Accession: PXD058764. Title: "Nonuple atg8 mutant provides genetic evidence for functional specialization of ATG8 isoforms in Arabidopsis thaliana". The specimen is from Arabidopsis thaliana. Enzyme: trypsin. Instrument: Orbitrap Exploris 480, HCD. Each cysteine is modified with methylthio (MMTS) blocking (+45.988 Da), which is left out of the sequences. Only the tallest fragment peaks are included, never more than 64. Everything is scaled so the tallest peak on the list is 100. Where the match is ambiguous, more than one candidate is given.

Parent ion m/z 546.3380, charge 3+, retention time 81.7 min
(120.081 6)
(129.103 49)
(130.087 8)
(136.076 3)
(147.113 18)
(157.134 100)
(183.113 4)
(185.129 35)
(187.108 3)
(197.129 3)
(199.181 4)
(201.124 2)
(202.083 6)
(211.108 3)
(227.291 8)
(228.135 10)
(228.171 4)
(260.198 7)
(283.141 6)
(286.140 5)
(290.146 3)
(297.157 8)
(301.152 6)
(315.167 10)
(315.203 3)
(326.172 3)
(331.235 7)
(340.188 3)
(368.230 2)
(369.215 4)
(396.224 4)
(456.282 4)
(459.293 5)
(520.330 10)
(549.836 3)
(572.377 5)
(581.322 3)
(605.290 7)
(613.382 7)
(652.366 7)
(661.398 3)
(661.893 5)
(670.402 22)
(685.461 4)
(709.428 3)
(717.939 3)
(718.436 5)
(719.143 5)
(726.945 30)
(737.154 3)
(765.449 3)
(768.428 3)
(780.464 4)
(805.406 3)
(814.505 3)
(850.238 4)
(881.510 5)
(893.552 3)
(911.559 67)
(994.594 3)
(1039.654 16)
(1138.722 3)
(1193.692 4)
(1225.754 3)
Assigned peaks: 147.113: y1, 260.198: y2, 331.235: y3, 459.293: y4, 572.377: y5, 685.461: y6, 814.505: y7, 911.559: y8, 456.282: y8++, 1039.654: y9, 520.330: y9++, 1138.722: y10, 1225.754: y11, 613.382: y11++, 670.402: y12++, 726.945: y13++, 185.129: b2, 129.103: y1-H2O, 130.087: y1-NH3, 893.552: y8-H2O, 661.398: y12-H2O++, 661.893: y12-NH3++, 717.939: y13-H2O++, 718.436: y13-NH3++, 709.428: b7-NH3, 157.134: a2, 187.108: internal SV, 202.083: internal NS, 228.135: internal LN, 228.171: internal VK, 283.141: internal NSV-H2O, 297.157: internal LNS-H2O, 301.152: internal NSV, 315.167: internal LNS, 315.203: internal SVK, 340.188: internal PEL, 652.366: internal PELLQA
Likeliest peptide: AILNSVKPELLQALK (0.99)
Mods: none
Molecular formula: C75H133N19O21
Share of listed intensity explained: 82%
Bonds covered: 13 of 14
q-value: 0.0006
Species: Arabidopsis thaliana
Neutral mass: 1635.992 Da